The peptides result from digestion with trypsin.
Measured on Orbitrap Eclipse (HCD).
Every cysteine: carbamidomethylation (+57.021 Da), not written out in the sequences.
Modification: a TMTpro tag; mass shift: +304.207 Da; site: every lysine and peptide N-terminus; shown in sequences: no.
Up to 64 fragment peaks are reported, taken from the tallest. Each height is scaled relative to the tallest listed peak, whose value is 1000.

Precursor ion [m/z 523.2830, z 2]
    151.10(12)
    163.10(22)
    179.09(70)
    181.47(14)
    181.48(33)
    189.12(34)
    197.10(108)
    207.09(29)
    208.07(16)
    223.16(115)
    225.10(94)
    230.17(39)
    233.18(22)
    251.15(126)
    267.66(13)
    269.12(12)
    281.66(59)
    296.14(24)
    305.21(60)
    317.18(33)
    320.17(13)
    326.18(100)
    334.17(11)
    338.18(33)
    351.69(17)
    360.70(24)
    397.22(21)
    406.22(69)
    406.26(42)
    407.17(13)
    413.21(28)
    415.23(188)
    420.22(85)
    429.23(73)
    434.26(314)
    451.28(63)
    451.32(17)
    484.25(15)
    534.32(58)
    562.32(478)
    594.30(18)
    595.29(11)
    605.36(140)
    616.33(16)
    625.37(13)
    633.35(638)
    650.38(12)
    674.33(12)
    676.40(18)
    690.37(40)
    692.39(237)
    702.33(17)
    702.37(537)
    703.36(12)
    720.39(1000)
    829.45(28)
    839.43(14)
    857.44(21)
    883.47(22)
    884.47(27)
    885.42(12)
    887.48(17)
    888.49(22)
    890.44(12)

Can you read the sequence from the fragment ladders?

Neutral precursor mass: 1044.551 Da, from m/z 523.2830 at charge 2+.

The y series goes from the C-terminus, and its starting value is water plus a proton (19.018):
y2 189.12: +170.10 = possibly A + V, or G + L/I (order not shown)
y3 326.18: +137.06 = H
y4 413.21: +87.03 = S
y5 484.25: +71.04 = A
Gap from the last y ion to MH+: 561.31 = possibly A + W, or C(+57.02) + P, or E + Q, after taking off the terminal +304.21 (order not shown)

Here is the b series, read from the N-terminus and starting from a proton (1.007):
b1 434.26: +433.25 = E with the terminal +304.21
b2 562.32: +128.06 = Q
b3 633.35: +71.03 = A
b4 720.39: +87.04 = S
b5 857.44: +137.05 = H
From the final b ion to the full peptide (MH+, water subtracted): 170.11 = possibly A + V, or G + L/I (order not shown)

Partial sequence: EQASH[170.10 Da].

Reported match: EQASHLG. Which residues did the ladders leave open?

170.10: LG, 170.106 by calculation
The whole peptide comes to 1044.552 Da, against 1044.551 measured.

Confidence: 98%
Marked peaks: 189.12 = y2, 197.10 = internal-SH-CO, 207.09 = internal-SH-H2O, 223.16 = internal-HL-CO, 225.10 = internal-SH, 251.15 = internal-HL, 296.14 = internal-ASH, 305.21 = whole tag, 320.17 = internal-SHL-H2O, 326.18 = y3, 338.18 = internal-SHL, 406.26 = a1, 413.21 = y4, 420.22 = b5-H2O++, 429.23 = b5++, 434.26 = b1, 484.25 = y5, 534.32 = a2, 562.32 = b2, 594.30 = y6-H2O, 595.29 = y6-NH3, 605.36 = a3, 616.33 = b3-NH3, 633.35 = b3, 692.39 = a4, 702.37 = b4-H2O, 703.36 = b4-NH3, 720.39 = b4, 829.45 = a5, 839.43 = b5-H2O, 857.44 = b5